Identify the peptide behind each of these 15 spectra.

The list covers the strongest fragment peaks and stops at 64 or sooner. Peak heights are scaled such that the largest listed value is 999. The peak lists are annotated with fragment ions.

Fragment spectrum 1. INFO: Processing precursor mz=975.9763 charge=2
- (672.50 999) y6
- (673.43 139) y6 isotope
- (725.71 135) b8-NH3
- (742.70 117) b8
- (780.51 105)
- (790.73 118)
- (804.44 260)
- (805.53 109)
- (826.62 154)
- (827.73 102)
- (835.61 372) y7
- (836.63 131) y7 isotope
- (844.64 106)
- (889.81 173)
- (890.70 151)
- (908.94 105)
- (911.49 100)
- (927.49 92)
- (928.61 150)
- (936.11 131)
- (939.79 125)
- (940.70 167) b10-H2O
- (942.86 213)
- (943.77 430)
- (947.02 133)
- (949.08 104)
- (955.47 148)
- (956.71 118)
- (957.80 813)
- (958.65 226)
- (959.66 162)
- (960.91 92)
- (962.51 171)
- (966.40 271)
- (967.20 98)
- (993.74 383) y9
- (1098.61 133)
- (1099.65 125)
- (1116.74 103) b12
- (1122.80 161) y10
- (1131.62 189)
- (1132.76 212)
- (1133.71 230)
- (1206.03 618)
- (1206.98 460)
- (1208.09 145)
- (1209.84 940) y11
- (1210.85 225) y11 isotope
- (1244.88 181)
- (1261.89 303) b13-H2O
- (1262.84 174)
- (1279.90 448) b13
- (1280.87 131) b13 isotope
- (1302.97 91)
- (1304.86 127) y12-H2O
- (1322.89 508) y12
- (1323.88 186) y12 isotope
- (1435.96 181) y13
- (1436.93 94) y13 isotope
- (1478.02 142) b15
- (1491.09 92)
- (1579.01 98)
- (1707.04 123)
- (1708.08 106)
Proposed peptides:
#1 SSNGGLIISEGTYPTPDSR	very high
Calculated mass: 1949.9330 Da
Matched intensity: 43%
Backbone bonds with an ion: 8 of 18
Measured neutral mass: 1949.938 Da

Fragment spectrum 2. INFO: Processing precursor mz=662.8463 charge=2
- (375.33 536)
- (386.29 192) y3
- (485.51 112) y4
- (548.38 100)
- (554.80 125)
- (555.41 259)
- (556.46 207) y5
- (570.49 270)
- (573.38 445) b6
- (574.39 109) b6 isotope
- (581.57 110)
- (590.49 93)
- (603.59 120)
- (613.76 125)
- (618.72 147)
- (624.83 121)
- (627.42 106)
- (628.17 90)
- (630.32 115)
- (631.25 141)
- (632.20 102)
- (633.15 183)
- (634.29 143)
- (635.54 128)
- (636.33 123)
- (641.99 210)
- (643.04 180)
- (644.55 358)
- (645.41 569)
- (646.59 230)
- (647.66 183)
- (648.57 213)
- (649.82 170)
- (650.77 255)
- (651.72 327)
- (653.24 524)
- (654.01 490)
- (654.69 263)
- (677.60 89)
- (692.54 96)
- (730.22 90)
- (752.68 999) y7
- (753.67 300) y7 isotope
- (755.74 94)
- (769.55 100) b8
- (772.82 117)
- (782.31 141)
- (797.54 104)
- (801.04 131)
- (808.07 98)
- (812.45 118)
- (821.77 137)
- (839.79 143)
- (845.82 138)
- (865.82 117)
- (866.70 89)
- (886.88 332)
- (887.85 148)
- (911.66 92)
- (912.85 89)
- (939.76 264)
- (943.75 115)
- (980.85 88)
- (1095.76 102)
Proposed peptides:
#1 TDAGDLPVAVNPR	very high
Calculated mass: 1323.6783 Da
Matched intensity: 20%
Backbone bonds with an ion: 4 of 12
Measured neutral mass: 1323.678 Da

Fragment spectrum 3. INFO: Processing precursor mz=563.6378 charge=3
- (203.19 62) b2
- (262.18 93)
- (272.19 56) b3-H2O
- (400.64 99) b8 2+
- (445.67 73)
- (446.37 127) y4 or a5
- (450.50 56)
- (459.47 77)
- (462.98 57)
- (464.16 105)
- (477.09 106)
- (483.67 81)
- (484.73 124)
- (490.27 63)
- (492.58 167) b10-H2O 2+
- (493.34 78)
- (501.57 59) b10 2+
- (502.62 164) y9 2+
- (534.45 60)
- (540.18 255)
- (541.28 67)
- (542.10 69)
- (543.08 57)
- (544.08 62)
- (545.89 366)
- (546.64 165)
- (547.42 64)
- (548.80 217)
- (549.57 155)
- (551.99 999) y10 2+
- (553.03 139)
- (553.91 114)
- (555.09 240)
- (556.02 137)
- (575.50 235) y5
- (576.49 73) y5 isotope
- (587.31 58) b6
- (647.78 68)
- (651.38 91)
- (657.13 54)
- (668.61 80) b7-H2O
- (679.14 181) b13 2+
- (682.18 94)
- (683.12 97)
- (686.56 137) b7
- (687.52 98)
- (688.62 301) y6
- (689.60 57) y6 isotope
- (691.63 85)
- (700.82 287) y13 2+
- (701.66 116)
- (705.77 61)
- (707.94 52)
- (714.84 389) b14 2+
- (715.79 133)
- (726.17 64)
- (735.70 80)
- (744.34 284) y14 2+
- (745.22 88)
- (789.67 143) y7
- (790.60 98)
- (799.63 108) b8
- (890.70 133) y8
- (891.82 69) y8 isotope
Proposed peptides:
#1 DSSPSLVITTLELADK	very high
Calculated mass: 1687.8880 Da
Matched intensity: 49%
Backbone bonds with an ion: 10 of 15
Measured neutral mass: 1687.892 Da

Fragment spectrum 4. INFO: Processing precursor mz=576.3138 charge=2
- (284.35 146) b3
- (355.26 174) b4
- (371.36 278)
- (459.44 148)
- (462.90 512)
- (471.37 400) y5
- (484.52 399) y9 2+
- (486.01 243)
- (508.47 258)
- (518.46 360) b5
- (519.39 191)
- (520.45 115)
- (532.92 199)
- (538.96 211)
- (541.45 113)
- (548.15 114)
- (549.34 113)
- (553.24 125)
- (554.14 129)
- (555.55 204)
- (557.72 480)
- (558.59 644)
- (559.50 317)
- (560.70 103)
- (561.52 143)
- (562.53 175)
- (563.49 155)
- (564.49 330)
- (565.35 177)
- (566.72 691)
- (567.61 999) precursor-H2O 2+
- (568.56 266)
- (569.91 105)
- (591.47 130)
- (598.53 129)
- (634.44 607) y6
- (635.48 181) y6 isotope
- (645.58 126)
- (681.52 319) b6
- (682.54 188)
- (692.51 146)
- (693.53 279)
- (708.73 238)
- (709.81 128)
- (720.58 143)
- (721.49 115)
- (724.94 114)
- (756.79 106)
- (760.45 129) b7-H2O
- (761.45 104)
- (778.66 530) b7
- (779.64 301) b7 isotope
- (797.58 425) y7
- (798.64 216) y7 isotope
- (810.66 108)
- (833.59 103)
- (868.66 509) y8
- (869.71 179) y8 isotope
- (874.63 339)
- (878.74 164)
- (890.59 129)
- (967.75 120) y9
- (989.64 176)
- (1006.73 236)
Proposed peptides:
#1 ALVAYYPAAGR	very high
Calculated mass: 1150.6135 Da
Matched intensity: 38%
Backbone bonds with an ion: 6 of 10
Measured neutral mass: 1150.613 Da

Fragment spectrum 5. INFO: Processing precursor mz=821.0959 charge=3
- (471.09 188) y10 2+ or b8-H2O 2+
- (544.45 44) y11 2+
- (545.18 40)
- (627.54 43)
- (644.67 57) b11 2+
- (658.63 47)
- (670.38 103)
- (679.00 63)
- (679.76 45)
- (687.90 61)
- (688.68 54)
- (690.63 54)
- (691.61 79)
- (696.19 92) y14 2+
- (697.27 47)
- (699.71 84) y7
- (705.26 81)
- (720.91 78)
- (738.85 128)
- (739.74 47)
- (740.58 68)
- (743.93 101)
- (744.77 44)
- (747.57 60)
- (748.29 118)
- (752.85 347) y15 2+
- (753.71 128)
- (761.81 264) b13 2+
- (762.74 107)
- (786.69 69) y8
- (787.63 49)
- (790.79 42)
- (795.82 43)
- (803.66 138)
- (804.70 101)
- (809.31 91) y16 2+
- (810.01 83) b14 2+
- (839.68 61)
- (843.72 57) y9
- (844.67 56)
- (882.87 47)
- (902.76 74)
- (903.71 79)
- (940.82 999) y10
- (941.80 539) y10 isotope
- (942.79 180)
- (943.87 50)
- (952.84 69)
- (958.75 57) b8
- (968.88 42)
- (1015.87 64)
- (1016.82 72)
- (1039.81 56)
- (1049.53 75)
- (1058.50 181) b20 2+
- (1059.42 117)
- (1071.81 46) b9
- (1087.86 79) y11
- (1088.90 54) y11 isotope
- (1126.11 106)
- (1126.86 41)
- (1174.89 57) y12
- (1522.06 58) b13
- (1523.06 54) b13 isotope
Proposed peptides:
#1 WYSHITGLIESSFPGSPVGVSLK	high
Calculated mass: 2460.2689 Da
Matched intensity: 53%
Backbone bonds with an ion: 10 of 22
Measured neutral mass: 2460.266 Da

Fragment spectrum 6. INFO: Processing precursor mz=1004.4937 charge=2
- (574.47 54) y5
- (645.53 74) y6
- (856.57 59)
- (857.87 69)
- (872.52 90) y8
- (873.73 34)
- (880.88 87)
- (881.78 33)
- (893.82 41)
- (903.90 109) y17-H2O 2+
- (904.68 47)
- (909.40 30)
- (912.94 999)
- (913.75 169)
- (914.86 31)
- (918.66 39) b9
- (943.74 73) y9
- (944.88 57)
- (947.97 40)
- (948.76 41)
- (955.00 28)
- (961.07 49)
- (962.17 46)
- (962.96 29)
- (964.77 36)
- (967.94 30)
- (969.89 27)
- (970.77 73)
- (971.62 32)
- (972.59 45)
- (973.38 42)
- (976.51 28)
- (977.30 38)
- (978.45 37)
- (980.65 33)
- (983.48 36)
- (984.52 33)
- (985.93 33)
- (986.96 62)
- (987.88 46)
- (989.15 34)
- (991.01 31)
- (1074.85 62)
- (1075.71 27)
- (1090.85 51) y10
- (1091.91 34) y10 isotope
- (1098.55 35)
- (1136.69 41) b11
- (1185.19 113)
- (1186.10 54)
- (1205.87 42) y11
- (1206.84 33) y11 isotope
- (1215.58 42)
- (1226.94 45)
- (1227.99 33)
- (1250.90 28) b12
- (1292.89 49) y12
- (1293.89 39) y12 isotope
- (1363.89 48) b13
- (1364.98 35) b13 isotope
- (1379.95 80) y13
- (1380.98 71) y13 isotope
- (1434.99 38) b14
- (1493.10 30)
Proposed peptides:
#1 IAPSM[Oxidation]LSSDFANLAAEAQR	very high
Calculated mass: 2006.9731 Da
Matched intensity: 25%
Backbone bonds with an ion: 9 of 18
Measured neutral mass: 2006.973 Da

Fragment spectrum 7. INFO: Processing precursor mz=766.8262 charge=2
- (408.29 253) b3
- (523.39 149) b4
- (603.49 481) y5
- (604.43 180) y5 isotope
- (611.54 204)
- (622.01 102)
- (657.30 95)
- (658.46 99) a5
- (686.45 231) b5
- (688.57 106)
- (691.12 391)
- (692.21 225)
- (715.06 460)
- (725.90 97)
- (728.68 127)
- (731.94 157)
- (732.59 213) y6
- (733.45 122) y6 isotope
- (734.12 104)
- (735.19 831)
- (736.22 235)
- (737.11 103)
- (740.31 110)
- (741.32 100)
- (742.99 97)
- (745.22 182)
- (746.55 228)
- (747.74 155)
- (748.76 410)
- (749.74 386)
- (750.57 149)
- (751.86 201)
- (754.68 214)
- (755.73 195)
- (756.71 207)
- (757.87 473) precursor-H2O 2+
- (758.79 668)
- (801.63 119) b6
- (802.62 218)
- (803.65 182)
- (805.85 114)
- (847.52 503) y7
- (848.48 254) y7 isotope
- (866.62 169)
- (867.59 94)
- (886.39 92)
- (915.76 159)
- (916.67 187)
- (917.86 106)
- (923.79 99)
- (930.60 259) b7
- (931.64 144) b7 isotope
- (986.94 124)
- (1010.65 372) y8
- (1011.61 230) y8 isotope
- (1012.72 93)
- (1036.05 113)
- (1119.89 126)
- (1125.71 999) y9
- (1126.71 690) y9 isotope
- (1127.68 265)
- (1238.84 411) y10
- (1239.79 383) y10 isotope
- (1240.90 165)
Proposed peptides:
#1 M[Oxidation]FIDYDEPETEK	very high
Calculated mass: 1531.6388 Da
Matched intensity: 43%
Backbone bonds with an ion: 6 of 11
Measured neutral mass: 1531.638 Da

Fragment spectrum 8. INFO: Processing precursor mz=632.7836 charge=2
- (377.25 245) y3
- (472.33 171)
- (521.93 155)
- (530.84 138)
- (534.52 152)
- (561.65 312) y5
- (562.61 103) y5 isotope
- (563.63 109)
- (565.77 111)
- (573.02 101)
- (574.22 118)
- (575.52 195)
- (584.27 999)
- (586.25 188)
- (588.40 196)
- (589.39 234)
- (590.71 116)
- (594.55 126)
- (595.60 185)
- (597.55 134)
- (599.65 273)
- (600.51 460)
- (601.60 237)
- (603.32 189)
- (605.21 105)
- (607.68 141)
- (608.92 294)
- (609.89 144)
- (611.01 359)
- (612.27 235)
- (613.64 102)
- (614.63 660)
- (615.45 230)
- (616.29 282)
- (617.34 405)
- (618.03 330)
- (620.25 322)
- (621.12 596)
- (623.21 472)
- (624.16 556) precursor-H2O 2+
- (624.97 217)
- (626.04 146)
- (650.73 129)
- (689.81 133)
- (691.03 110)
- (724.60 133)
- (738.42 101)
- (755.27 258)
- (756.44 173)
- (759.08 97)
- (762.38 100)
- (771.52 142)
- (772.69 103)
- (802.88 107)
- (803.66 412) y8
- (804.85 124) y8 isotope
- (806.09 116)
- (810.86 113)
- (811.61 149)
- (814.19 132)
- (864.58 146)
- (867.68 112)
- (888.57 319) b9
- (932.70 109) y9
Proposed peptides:
#1 GM[Oxidation]QEGGQALDSR	high
Calculated mass: 1263.5514 Da
Matched intensity: 15%
Backbone bonds with an ion: 4 of 11
Measured neutral mass: 1263.553 Da

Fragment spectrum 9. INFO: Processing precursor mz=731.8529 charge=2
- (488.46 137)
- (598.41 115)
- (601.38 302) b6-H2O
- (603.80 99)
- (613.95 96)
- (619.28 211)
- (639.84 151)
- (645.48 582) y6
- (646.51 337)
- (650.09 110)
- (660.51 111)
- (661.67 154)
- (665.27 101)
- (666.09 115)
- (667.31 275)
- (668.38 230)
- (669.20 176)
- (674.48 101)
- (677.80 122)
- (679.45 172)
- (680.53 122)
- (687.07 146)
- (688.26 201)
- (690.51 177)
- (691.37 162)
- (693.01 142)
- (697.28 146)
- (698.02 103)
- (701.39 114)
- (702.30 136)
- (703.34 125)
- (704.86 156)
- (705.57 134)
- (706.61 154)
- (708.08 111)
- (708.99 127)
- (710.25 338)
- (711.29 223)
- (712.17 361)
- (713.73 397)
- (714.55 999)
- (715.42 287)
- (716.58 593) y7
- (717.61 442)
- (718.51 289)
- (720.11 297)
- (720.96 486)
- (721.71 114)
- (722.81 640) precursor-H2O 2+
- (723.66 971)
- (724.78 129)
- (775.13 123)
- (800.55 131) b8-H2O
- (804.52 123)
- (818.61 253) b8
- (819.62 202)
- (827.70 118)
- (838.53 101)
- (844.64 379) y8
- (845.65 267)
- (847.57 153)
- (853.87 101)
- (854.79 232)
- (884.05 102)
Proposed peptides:
#1 GETMTVQAPGSQTR	high
Calculated mass: 1461.6882 Da
Matched intensity: 19%
Backbone bonds with an ion: 3 of 13
Measured neutral mass: 1461.691 Da

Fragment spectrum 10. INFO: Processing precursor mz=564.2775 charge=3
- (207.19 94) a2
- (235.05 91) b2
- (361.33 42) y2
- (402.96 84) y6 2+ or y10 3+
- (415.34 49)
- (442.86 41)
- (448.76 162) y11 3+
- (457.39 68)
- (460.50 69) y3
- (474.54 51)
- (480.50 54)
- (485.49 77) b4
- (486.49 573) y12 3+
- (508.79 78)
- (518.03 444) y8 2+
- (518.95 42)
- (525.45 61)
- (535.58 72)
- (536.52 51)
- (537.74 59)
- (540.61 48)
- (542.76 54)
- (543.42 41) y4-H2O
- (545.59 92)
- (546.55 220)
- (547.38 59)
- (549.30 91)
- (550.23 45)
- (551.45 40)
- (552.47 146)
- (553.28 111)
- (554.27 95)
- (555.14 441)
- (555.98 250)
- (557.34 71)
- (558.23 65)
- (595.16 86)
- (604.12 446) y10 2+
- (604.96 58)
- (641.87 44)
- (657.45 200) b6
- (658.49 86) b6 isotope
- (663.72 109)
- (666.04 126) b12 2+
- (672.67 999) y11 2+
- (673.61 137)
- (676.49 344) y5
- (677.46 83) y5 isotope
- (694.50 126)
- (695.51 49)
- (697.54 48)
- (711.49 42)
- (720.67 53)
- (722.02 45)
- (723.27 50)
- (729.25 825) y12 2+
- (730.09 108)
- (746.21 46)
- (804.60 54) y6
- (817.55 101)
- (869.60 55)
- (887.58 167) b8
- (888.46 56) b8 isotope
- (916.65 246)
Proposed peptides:
#1 SFLHGDTEKDTVWR	very high
Calculated mass: 1689.8111 Da
Matched intensity: 57%
Backbone bonds with an ion: 8 of 13
Measured neutral mass: 1689.811 Da

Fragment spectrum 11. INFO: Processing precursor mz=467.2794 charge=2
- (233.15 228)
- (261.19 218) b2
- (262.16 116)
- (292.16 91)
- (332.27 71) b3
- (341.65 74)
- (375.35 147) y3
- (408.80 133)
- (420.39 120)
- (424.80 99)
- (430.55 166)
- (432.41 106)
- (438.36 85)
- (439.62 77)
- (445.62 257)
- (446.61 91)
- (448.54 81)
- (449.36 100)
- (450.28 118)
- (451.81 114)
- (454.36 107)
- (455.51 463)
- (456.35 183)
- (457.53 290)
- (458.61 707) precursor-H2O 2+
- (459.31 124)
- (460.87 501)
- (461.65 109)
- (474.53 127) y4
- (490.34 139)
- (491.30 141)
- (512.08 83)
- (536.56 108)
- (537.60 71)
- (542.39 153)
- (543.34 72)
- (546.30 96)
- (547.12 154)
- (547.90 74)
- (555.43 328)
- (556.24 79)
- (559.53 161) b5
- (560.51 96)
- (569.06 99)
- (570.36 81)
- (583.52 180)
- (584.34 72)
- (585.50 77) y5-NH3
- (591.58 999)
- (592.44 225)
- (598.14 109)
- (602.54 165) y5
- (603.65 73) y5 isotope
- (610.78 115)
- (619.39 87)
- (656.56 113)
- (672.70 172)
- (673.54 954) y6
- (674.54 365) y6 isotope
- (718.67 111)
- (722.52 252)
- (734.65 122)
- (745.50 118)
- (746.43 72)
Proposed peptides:
#1 LFAQVLSR	very high
Calculated mass: 932.5444 Da
Matched intensity: 27%
Backbone bonds with an ion: 4 of 7
Measured neutral mass: 932.544 Da

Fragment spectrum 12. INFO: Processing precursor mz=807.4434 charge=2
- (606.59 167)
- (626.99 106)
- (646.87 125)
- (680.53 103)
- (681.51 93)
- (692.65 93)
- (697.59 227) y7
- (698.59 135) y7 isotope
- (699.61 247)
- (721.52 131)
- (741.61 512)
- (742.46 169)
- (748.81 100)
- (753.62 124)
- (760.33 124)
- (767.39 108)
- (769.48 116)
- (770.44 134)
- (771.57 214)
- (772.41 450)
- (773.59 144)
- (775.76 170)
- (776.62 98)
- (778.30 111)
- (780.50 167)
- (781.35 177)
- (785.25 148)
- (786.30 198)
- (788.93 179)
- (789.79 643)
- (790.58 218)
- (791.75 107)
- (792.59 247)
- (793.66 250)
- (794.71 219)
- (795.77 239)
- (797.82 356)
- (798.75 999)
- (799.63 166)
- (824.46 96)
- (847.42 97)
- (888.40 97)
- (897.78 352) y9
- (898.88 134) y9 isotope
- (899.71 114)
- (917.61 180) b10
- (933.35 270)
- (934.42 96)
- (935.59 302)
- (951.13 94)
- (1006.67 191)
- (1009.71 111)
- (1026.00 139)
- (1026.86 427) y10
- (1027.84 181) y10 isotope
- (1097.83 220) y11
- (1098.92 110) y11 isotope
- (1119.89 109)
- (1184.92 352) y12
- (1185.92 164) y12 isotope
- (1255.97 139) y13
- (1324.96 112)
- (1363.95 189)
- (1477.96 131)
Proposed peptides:
#1 EAGTASAEVTPVIIAGK	very high
Calculated mass: 1612.8672 Da
Matched intensity: 21%
Backbone bonds with an ion: 6 of 16
Measured neutral mass: 1612.872 Da

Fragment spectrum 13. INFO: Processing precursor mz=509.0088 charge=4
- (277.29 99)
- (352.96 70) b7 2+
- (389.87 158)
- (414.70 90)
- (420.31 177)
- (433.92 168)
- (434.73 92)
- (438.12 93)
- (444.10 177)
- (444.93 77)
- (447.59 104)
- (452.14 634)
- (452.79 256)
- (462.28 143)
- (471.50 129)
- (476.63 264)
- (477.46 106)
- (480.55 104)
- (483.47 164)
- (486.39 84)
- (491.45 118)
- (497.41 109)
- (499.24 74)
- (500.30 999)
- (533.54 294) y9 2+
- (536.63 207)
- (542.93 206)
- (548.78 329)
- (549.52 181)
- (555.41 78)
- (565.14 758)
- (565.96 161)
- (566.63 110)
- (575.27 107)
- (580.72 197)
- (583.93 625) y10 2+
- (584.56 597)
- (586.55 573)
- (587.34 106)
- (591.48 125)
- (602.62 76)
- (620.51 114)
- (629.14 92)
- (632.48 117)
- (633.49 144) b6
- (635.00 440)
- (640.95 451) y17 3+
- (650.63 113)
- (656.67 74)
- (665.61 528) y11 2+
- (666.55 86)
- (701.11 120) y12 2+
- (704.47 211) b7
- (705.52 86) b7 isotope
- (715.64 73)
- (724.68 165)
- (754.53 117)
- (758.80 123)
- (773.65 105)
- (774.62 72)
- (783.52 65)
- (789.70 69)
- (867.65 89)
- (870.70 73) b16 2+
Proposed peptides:
#1 IPHGLDAYTLTHSGEFFK	very high
Calculated mass: 2032.0054 Da
Matched intensity: 20%
Backbone bonds with an ion: 6 of 17
Measured neutral mass: 2032.006 Da

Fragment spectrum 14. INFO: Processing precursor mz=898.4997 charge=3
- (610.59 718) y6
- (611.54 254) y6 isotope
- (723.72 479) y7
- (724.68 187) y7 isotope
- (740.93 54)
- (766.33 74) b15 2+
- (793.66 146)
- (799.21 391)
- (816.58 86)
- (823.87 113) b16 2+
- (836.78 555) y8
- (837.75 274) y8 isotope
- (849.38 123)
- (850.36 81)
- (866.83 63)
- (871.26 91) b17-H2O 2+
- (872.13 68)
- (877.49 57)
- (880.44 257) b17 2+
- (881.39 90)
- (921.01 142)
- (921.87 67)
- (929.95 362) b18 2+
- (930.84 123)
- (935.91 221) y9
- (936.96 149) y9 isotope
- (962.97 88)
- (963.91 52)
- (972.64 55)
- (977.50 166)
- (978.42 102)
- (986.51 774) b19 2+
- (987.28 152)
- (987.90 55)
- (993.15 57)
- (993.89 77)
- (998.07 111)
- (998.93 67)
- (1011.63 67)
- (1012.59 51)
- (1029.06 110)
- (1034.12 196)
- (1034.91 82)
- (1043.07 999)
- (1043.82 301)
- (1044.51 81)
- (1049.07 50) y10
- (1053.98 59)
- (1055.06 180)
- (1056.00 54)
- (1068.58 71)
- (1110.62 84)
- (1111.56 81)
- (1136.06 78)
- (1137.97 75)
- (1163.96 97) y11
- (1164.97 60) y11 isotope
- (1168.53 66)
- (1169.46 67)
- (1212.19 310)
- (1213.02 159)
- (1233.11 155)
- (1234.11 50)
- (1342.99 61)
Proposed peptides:
#1 GFLGKDQLDSALEGVDLVIIPAGIPR	high
Calculated mass: 2692.4800 Da
Matched intensity: 44%
Backbone bonds with an ion: 6 of 25
Measured neutral mass: 2692.477 Da

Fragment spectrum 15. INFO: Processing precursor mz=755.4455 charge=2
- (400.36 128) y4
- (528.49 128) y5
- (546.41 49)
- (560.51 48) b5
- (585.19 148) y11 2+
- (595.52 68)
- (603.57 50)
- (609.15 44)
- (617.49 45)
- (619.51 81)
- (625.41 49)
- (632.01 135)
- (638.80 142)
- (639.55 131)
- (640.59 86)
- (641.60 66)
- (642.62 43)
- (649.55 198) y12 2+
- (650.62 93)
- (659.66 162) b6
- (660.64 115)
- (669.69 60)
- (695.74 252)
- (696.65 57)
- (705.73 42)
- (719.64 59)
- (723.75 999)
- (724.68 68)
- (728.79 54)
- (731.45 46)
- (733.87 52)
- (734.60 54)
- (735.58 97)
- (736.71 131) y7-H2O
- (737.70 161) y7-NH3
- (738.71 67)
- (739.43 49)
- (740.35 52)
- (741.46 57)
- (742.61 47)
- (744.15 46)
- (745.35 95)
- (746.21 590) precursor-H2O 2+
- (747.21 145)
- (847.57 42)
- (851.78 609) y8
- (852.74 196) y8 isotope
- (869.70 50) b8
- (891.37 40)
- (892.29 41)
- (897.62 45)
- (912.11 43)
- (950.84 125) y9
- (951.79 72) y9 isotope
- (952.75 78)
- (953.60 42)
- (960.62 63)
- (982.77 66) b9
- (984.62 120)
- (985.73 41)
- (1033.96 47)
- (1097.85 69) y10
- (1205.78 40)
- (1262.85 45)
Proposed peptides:
#1 VIEAM[Oxidation]VPLLKPGAR	very high
Calculated mass: 1508.8749 Da
Matched intensity: 40%
Backbone bonds with an ion: 8 of 13
Measured neutral mass: 1508.876 Da

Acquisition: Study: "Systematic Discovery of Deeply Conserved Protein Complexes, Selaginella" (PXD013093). Sampled organism(s): Selaginella moellendorffii. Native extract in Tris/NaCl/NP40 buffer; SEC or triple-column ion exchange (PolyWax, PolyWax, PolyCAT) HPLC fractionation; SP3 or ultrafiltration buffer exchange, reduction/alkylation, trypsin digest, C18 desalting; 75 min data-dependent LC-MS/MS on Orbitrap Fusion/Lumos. The protease here was trypsin. Instrument | Orbitrap Fusion Lumos. Expect fragment mass errors of up to 0.5 m/z.